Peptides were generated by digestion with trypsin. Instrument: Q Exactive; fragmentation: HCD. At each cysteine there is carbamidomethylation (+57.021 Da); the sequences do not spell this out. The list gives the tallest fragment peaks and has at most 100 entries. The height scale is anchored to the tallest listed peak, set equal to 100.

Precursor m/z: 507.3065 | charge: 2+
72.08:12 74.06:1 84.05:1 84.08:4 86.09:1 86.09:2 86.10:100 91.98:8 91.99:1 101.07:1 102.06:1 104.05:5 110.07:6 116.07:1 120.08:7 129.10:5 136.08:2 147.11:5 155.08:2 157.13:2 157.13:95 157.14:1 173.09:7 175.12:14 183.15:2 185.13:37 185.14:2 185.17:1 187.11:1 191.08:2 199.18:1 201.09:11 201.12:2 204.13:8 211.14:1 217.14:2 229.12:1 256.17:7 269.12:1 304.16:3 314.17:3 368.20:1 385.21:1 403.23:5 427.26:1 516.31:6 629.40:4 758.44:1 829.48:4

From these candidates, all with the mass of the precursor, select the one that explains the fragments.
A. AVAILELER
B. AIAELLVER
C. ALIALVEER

AIAELLVER, labeled B. For the b and y ions, the match counts are 2 for A, 10 for B and 4 for C.

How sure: near certain
Marked peaks: 72.08 immonium V, 84.05 immonium E-H2O, 86.10 immonium L/I, 102.06 immonium E, 157.13 a2, 173.09 int AE-CO, 175.12 y1, 185.13 b2, 201.09 int AE, 201.12 int VE-CO, 229.12 int VE, 256.17 b3, 304.16 y2, 314.17 int IAE, 385.21 b4, 403.23 y3, 427.26 int IAEL, 516.31 y4, 629.40 y5, 758.44 y6, 829.48 y7